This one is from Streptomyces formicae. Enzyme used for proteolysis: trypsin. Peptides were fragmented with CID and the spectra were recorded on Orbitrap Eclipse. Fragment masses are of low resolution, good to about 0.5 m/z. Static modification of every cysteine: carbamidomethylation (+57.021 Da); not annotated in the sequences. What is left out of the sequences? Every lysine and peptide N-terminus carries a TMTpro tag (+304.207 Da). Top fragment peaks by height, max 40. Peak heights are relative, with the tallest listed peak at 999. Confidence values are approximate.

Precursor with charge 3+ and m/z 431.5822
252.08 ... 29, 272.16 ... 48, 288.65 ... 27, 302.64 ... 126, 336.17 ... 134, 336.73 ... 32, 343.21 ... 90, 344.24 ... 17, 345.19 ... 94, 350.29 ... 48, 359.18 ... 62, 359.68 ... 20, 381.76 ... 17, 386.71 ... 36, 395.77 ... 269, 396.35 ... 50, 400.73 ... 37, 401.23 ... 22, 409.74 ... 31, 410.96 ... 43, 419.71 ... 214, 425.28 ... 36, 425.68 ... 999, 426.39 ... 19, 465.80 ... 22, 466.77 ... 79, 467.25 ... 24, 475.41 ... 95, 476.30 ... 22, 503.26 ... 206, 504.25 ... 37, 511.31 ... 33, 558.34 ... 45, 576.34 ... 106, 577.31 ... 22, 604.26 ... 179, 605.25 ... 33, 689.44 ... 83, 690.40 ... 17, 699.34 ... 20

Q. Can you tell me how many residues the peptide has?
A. 9 amino acid residues.

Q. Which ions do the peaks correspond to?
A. [(252.08, "y4 2+"), (272.16, "y2"), (302.64, "y5 2+"), (336.17, "b4-H2O 2+"), (343.21, "y3"), (345.19, "b4 2+"), (359.18, "y6 2+"), (395.77, "b5 2+"), (409.74, "y7 2+"), (425.68, "parent-H2O 3+"), (475.41, "b2"), (476.30, "b2 isotope"), (503.26, "y4"), (504.25, "y4 isotope"), (511.31, "b7 2+"), (558.34, "b3-H2O"), (576.34, "b3"), (577.31, "b3 isotope"), (604.26, "y5"), (605.25, "y5 isotope"), (689.44, "b4"), (690.40, "b4 isotope")]

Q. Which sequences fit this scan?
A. AVTLTCAPR - firm, 99%

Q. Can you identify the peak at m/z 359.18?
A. m/z 359.18 is due to y6 2+, that is, the last 6 residues (LTCAPR), charge 2+.